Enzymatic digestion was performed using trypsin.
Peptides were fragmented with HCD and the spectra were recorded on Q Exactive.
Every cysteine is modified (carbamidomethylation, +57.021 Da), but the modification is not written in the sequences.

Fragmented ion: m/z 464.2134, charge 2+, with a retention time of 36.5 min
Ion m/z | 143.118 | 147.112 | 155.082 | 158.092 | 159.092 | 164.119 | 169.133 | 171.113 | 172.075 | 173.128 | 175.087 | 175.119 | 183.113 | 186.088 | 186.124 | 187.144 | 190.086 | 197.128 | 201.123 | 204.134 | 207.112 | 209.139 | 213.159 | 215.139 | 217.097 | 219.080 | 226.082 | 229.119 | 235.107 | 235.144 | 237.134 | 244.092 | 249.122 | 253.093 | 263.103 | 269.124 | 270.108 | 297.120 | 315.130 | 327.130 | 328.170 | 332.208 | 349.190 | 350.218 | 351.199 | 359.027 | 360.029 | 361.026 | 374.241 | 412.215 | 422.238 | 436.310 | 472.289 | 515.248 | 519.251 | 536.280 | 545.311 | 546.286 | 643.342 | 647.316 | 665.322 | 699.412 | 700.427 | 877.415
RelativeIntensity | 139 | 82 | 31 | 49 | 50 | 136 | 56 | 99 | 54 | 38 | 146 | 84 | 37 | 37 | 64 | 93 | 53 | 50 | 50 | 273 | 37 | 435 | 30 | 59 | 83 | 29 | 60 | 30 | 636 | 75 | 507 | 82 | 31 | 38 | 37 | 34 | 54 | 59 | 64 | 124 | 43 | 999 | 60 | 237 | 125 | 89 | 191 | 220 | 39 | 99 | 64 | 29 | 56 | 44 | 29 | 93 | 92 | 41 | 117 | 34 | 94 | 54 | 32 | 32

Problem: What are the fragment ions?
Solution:
mz,ion
147.11,y1
186.12,y2-H2O
204.13,y2
235.11,a2
263.10,b2
297.12,int(ENA-H2O)
315.13,int(ENA)
351.20,y3
422.24,y4
519.25,y5-NH3
536.28,y5
647.32,y6-H2O
665.32,y6

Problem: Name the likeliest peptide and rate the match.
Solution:
1) DFENAFGK, 0.99

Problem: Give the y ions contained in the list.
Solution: y1, y2, y3, y4, y5 and y6.